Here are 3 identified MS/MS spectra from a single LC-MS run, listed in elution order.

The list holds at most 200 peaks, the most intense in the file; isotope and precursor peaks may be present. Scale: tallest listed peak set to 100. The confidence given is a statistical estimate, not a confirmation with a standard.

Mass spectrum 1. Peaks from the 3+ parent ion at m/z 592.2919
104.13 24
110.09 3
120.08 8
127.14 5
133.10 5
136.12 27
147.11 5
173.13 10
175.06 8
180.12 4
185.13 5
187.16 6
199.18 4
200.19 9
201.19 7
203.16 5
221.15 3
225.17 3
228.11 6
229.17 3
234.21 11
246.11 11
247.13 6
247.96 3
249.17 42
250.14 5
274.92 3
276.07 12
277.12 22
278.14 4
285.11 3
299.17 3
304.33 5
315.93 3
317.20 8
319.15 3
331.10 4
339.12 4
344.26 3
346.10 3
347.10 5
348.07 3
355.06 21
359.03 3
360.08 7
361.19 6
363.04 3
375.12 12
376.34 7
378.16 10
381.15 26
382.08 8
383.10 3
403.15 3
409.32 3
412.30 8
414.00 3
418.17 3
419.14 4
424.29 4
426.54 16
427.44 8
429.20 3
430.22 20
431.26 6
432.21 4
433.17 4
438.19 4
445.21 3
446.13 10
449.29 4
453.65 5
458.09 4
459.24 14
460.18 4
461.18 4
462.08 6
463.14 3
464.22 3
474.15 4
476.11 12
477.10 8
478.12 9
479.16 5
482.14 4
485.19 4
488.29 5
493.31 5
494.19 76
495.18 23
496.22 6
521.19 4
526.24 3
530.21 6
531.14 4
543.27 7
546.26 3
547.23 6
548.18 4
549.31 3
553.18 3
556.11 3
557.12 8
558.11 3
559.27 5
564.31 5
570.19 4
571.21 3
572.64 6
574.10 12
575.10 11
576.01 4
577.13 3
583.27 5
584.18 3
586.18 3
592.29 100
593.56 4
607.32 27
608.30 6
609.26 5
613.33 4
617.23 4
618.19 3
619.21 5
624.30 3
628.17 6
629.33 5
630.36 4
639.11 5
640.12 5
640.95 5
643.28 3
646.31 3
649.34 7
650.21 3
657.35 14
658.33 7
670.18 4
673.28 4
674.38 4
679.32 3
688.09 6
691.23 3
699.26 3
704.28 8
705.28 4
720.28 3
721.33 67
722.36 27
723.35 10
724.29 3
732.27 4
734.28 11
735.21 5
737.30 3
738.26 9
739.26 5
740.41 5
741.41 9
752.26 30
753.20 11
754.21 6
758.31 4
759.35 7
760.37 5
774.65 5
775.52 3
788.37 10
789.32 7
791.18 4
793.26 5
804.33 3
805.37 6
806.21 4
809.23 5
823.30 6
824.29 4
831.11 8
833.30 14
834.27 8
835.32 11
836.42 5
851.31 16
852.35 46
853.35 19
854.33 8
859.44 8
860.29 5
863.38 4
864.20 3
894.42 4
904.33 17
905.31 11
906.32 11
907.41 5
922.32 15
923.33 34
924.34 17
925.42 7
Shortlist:
* LYTVC[+57.0215]DVAMNIIM[+15.9949]SK at M+1: near certain
Peaks accounted for: 104.13 (imm(M)), 136.12 (imm(Y)), 147.11 (y1), 234.21 (y2), 249.17 (a2), 277.12 (b2), 360.08 (b3-H2O), 378.16 (b3), 381.15 (y3), 382.08 (y3+i), 426.54 (y7^2 or b7^2), 459.24 (b4-H2O), 460.18 (b4-H2O+i), 494.19 (y4), 495.18 (y4+i), 607.32 (y5), 608.30 (y5+i), 649.34 (y11^2), 704.28 (y6-NH3), 705.28 (y6-NH3+i), 721.33 (y6), 722.36 (y6+i), 734.28 (b6-H2O), 735.21 (b6-H2O+i), 752.26 (b6), 753.20 (b6+i), 831.11 (y14^2), 833.30 (b7-H2O), 834.27 (b7-H2O+i), 851.31 (b7), 852.35 (y7), 853.35 (y7+i), 904.33 (b8-H2O), 905.31 (b8-H2O+i), 922.32 (b8), 923.33 (y8), 924.34 (y8+i)

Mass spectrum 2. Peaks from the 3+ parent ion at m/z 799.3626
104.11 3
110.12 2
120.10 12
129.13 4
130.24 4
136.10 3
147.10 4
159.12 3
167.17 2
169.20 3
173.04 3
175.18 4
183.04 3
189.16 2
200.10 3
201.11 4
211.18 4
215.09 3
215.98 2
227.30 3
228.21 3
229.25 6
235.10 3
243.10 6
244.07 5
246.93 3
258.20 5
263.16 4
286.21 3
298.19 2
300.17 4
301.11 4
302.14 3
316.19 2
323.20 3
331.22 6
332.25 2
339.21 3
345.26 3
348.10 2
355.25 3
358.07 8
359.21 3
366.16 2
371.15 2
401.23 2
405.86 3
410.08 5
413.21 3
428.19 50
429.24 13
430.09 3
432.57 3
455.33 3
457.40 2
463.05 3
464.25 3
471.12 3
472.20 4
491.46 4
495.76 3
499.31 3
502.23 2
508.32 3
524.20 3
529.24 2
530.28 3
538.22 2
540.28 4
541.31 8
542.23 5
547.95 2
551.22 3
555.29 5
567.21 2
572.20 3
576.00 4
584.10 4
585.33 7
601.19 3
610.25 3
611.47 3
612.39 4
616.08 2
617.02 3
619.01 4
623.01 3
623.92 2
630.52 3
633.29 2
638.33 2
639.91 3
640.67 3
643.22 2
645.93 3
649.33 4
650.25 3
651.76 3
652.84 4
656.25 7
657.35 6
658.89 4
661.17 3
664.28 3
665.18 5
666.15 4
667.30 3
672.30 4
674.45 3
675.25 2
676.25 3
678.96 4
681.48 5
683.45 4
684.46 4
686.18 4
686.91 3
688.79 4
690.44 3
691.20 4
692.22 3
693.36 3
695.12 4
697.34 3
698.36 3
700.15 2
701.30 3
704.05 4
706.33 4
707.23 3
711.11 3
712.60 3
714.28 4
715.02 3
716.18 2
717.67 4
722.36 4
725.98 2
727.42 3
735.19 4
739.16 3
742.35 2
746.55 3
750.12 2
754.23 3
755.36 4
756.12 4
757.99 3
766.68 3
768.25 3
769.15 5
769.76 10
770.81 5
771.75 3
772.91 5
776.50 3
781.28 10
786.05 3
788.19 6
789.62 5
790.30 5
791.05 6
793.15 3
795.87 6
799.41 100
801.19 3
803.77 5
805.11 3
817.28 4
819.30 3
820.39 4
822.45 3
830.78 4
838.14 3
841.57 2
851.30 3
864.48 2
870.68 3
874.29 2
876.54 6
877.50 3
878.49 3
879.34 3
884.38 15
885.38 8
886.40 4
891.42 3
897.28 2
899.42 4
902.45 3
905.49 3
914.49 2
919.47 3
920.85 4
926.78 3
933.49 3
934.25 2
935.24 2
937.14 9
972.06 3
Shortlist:
* IEDLNEGMDFDTMDIDLPPSK at M+1: near certain
Peaks accounted for: 120.10 (imm(F)), 147.10 (y1), 243.10 (b2), 331.22 (y3), 358.07 (b3), 359.21 (b3+i), 428.19 (y4), 429.24 (y4+i), 541.31 (y5), 585.33 (b5), 656.25 (y6), 714.28 (b6), 884.38 (y8 or b8-H2O), 902.45 (b8)

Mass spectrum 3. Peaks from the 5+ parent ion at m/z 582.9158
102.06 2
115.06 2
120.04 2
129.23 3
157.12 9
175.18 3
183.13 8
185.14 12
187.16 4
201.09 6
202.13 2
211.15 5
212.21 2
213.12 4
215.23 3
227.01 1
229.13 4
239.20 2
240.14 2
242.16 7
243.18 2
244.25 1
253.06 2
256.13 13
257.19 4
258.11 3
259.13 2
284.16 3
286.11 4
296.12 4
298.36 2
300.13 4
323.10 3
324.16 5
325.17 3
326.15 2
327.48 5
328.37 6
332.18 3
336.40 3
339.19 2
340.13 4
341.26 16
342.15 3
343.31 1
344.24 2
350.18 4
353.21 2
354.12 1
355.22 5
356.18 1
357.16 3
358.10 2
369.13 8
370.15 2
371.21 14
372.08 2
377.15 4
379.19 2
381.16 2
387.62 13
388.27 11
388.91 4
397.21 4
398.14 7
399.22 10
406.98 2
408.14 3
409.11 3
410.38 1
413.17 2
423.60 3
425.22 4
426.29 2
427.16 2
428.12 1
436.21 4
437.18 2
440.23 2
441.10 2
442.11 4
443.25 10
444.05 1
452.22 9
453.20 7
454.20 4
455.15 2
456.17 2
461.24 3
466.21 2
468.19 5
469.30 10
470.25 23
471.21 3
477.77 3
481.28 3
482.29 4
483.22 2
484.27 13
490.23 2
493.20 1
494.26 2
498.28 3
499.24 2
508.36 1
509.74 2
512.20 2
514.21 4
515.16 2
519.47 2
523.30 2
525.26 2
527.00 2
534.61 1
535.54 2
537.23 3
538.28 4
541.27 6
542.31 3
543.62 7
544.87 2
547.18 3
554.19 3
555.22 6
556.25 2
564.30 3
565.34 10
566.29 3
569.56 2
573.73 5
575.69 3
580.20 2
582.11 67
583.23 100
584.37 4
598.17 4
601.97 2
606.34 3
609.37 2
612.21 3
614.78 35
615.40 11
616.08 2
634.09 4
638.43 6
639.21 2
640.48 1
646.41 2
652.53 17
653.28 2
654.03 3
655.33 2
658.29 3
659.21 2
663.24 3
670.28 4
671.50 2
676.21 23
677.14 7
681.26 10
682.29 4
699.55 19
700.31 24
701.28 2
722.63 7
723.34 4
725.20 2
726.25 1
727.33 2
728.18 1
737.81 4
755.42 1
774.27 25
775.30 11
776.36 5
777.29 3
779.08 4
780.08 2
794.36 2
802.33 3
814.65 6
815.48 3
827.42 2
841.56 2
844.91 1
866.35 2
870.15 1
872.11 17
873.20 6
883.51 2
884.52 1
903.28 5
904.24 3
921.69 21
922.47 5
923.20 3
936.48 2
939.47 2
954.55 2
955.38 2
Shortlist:
* EVIQQTLAAIVDAIKLDAIEPYHSDR at M+2: near certain
Peaks accounted for: 175.18 (y1), 201.09 (a2), 211.15 (b2-H2O), 229.13 (b2), 324.16 (b3-H2O), 377.15 (y3), 452.22 (b4-H2O or y7^2), 470.25 (b4), 471.21 (b4+i), 514.21 (y4), 515.16 (y4+i), 598.17 (b5), 614.78 (y16^3), 652.53 (y17^3), 676.21 (y18^3), 699.55 (b6), 774.27 (y6), 775.30 (y6+i), 779.08 (y13^2), 814.65 (y14^2), 872.11 (y15^2), 883.51 (b8), 903.28 (y7), 904.24 (y7+i), 921.69 (y16^2), 954.55 (b9), 955.38 (b9+i)

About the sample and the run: Sample organism: Mus musculus. The study asks how neurodevelopmental disorder genes TBLR1, ANKRD11 and SETD5 assemble with the NCoR corepressor into a SET3C-like complex, and whether pathogenic missense mutations disrupt it. Tagged wild-type or mutant baits (TBLR1-mCherry in TBLR1-null Flp-In T-REx 293 cells, EGFP-ANKRD11, EGFP-SETD5) were immunoprecipitated in triplicate transfections and co-purifying proteins were identified by mass spectrometry. Digestion protease: trypsin. The fragmentation method was HCD. The fragment scans are low resolution (about ±0.5 m/z).